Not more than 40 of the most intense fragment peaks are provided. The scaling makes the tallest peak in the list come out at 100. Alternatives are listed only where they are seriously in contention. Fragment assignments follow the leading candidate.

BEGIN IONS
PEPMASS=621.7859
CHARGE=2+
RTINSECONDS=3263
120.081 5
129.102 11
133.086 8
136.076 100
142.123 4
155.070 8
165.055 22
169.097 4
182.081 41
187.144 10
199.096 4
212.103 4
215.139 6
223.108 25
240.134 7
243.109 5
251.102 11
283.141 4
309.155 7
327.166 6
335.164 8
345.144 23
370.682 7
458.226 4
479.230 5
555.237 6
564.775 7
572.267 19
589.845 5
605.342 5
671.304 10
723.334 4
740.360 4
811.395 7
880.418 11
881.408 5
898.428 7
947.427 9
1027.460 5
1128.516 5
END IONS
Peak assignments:
182.081  y1 +Y
345.144  y2 +Y
671.304  y6
458.226  b4
572.267  b5 +N
740.360  b7 +PA
811.395  b8 +A
898.428  b9 +S
555.237  b5-NH3
723.334  b7-NH3
880.418  b9-H2O
881.408  b9-NH3
169.097  internal PA
212.103  internal NP
223.108  internal SY-CO
240.134  internal PAA
243.109  internal QN
251.102  internal SY
283.141  internal NPA
327.166  internal PAAS
136.076  immonium Y
Best match: LSEQNPAASYY - 99%
Chemical formula: C55H79N13O20 | Theoretical neutral mass: 1241.5564 Da | Precursor mass error: +0.7 ppm | Bonds covered: 6 of 10 | From protein: F-BAR domain only protein 2 (FCHO2, Q0JRZ9) | Location: 642-652

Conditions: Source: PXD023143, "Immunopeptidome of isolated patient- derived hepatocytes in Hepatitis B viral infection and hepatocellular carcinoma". The sample was sourced from Homo sapiens. Experimental condition: extract: HLA-I bound peptides (immunoprecipitation). Protease: none. Spectra from Orbitrap Fusion Lumos, fragmentation method HCD.